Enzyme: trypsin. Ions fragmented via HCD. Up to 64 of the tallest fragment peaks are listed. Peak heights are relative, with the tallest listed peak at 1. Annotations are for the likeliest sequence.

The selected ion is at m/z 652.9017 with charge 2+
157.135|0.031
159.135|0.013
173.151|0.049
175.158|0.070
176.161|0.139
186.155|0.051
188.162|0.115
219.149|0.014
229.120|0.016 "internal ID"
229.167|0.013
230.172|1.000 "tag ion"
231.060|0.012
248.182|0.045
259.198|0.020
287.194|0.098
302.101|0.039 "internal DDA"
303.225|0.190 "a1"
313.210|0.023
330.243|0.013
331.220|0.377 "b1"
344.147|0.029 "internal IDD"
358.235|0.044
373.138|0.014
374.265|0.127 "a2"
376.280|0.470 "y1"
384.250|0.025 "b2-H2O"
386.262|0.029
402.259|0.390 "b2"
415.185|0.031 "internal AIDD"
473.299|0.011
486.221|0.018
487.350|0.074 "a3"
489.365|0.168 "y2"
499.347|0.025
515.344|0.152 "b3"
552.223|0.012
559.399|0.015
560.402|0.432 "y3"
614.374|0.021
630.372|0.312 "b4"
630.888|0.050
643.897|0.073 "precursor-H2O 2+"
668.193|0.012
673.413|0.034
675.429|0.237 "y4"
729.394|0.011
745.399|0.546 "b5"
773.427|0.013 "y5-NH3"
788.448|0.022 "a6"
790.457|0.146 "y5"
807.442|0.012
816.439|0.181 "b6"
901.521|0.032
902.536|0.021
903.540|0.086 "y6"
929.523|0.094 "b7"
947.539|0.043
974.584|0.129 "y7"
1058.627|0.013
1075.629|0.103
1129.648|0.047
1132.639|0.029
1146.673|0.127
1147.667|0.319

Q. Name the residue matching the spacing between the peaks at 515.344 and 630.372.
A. The match is aspartate (D): gap 115.028, residue mass 115.027.

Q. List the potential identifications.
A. [+229.1629]-TAIDDALK[+229.1629], very high, 99%

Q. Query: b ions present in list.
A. b1, b2, b3, b4, b5, b6 and b7.

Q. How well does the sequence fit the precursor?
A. Calculated m/z 652.8949 implies an error of +10.4 ppm.